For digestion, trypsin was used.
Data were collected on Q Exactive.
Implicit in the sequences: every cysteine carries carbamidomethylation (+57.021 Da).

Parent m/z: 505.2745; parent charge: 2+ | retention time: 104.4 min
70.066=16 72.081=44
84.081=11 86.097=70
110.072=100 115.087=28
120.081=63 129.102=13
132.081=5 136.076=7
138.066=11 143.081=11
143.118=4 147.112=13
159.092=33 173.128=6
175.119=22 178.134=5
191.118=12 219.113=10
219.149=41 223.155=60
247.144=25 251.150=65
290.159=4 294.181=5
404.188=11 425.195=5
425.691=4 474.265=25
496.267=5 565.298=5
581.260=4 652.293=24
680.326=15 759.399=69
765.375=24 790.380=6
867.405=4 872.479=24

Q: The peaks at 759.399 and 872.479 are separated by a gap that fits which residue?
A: Spacing 113.080 -> leucine or isoleucine (L/I), residue mass 113.084.

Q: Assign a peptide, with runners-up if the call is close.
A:
- HLGLDIGER - firm

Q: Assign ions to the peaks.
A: y1+ = 175.119, y4+ = 474.265, y7+ = 759.399, y8+ = 872.479, b2+ = 251.150, b3-H2O+ = 290.159, a2+ = 223.155, parent-H2O++ = 496.267, Imm-L/I = 86.097, Imm-H = 110.072

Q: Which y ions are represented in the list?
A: y1, y4, y7 and y8.

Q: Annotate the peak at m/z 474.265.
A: The ion observed at m/z 474.265 is y4+. It represents the last 4 residues (IGER), charge 1+.